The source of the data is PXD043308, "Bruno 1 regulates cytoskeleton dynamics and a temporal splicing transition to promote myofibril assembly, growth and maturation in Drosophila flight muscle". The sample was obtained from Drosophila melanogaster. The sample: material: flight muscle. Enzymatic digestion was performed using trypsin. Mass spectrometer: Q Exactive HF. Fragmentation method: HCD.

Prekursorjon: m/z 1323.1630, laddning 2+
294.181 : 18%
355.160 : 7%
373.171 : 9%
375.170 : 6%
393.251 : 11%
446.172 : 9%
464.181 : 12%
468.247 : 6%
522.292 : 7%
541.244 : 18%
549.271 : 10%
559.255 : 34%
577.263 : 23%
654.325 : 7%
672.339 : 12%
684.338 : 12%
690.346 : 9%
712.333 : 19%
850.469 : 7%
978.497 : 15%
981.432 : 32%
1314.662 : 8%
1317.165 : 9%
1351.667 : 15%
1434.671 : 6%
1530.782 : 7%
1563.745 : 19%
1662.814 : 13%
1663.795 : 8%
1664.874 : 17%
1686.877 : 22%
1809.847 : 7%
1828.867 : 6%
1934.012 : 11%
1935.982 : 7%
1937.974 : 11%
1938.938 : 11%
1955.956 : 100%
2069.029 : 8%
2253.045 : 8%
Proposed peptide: TTC(cam)TLIPGDGVGPELVYSLQEVFK with a sodium ion in place of a proton (+21.982 Da); the site is not settled, probability 0.40
Measured neutral mass: 2644.311 Da
Peak labels:
294.181 : 18% <y2+>
355.160 : 7% <?>
373.171 : 9% <?>
375.170 : 6% <internal C(cam)TL>
393.251 : 11% <y3+>
446.172 : 9% <b4-H2O+>
464.181 : 12% <b4+>
468.247 : 6% <?>
522.292 : 7% <y4+>
541.244 : 18% <?>
549.271 : 10% <a5+>
559.255 : 34% <b5-H2O+>
577.263 : 23% <b5+>
654.325 : 7% <?>
672.339 : 12% <b6-H2O+>
684.338 : 12% <?>
690.346 : 9% <b6+>
712.333 : 19% <?>
850.469 : 7% <y7+>
978.497 : 15% <y18++>
981.432 : 32% <b9+>
1314.662 : 8% <precursor-NH3++>
1317.165 : 9% <?>
1351.667 : 15% <?>
1434.671 : 6% <?>
1530.782 : 7% <?>
1563.745 : 19% <?>
1662.814 : 13% <?>
1663.795 : 8% <?>
1664.874 : 17% <y15+>
1686.877 : 22% <?>
1809.847 : 7% <?>
1828.867 : 6% <?>
1934.012 : 11% <?>
1935.982 : 7% <?>
1937.974 : 11% <y18-H2O+>
1938.938 : 11% <y18-NH3+>
1955.956 : 100% <y18+>
2069.029 : 8% <y19+>
2253.045 : 8% <b21+>